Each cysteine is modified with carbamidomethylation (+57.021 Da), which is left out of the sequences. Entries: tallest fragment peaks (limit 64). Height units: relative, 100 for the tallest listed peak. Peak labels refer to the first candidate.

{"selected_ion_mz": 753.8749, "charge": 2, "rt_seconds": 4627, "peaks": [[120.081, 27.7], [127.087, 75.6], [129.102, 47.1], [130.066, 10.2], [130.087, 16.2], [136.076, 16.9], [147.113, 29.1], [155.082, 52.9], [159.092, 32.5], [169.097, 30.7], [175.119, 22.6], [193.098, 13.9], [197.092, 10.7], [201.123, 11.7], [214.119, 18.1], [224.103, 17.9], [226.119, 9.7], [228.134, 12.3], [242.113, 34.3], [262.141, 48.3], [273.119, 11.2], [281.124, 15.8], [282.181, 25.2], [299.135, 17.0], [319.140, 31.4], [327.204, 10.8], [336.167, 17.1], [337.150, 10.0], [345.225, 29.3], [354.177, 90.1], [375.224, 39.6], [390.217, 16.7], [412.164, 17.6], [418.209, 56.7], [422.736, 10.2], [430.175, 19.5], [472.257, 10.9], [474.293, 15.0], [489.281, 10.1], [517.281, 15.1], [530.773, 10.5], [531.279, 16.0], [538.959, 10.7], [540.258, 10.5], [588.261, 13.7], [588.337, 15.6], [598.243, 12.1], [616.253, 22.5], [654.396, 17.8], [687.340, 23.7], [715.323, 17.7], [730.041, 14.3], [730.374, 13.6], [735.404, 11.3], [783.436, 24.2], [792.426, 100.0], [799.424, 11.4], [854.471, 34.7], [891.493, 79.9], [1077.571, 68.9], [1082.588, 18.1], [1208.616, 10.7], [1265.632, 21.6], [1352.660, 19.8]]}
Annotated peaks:
- y_1, 147.113
- y_2, 262.141
- y_3, 375.224
- y_4, 474.293
- y_5, 588.337
- y_6, 735.404
- y_7, 792.426
- y_8, 891.493
- y_9, 1077.571
- y_10, 1208.616
- y_11, 1265.632
- y_12, 1352.660
- b_2, 155.082
- b_3, 242.113
- b_4, 299.135
- b_5, 430.175
- b_6, 616.253
- b_7, 715.323
- y_1-18, 129.102
- y_1-17, 130.087
- y_9-17^2+, 530.773
- b_3-18, 224.103
- b_4-18, 281.124
- b_5-18, 412.164
- b_6-18, 598.243
- a_2, 127.087
- a_3, 214.119
- a_6, 588.261
- GFN internal, 319.140
- NVI internal, 327.204
- VGFN internal, 418.209
- immonium F, 120.081
- immonium W, 159.092
Best hit: GPSGMWVGFNVIDK (99%)
Formula: C69H103N17O19S; Intensity explained: 64%; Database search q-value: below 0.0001; Stretches of unproven order: G1-P2

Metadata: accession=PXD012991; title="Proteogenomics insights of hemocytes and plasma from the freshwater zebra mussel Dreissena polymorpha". Sample from Dreissena polymorpha. The digestion used trypsin. Spectra were acquired on Q Exactive.